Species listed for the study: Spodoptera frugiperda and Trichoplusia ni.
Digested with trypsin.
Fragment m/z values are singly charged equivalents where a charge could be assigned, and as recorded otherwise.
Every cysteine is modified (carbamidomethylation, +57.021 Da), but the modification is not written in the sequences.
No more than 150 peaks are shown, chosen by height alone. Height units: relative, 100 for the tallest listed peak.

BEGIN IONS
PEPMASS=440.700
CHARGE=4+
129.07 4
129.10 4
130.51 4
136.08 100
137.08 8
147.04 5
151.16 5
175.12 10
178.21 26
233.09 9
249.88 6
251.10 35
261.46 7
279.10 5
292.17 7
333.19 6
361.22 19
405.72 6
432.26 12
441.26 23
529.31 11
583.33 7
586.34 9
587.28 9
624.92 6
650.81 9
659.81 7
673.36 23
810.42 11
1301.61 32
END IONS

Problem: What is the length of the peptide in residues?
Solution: It has 15 residues.

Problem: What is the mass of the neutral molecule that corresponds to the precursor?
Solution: The m/z less the proton mass (1.00728), all multiplied by 4, is 1758.771 Da.

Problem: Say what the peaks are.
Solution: 175.12 -> y1 +R | 361.22 -> y3 +SV | 432.26 -> y4 +A | 529.31 -> y5 +P | 586.34 -> y6 +G | 673.36 -> y7 +S | 810.42 -> y8 +H | 405.72 -> y8^2+ | 659.81 -> y12^2+ | 279.10 -> b2 +YD | 587.28 -> y11-NH3^2+ | 1301.61 -> y12-NH3 | 650.81 -> y12-H2O^2+ | 251.10 -> a2 | 136.08 -> immonium Y | 137.08 -> immonium Y iso1

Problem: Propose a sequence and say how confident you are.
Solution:
  YDYQQDHHSGPASVR (confidence 99%)

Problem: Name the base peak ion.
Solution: Assignment for m/z 136.08: immonium Y, i.e. the immonium ion of tyrosine.

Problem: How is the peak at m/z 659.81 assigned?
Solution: The identity of the m/z 659.81 peak is y12^2+: the last 12 residues (QQDHHSGPASVR), charge 2+.

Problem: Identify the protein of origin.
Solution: Dolichyl-diphosphooligosaccharide--protein glycosyltransferase subunit 1 (LOC118271897, A0A9R0D869, Spodoptera frugiperda), residues 285 to 299 (shared; other genes: 2).

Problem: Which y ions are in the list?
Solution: y1, y3, y4, y5, y6, y7, y8 and y12.